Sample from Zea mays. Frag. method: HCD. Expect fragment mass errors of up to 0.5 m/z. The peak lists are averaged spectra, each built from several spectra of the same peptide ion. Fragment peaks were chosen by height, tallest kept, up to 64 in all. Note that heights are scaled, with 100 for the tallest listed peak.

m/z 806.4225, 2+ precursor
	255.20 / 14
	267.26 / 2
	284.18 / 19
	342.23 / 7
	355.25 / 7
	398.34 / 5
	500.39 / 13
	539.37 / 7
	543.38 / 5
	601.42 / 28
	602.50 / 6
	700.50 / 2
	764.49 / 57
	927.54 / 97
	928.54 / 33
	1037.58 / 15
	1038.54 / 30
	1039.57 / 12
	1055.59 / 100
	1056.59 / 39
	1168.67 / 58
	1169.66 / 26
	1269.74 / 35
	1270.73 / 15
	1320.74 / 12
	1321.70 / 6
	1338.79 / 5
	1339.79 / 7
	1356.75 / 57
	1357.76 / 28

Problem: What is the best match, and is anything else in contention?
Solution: {"AAISTLQYYTDLPR": 0.99}

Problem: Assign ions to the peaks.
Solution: y4 (500.39), y5 (601.42), y6 (764.49), y7 (927.54), y8 (1055.59), y9 (1168.67), y10 (1269.74), y11 (1356.75), y2-NH3 (255.20), y8-H2O (1037.58), y8-NH3 (1038.54), y11-H2O (1338.79), y11-NH3 (1339.79), b6-H2O (539.37), y5 13C (602.50), y7 13C (928.54), y8-NH3 13C (1039.57), y8 13C (1056.59), y9 13C (1169.66), y10 13C (1270.73), y11 13C (1357.76)

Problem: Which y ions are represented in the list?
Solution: y4, y5, y6, y7, y8, y9, y10 and y11.

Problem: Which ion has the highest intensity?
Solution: For m/z 1055.59, the assignment is y8: the last 8 residues (QYYTDLPR), charge 1+.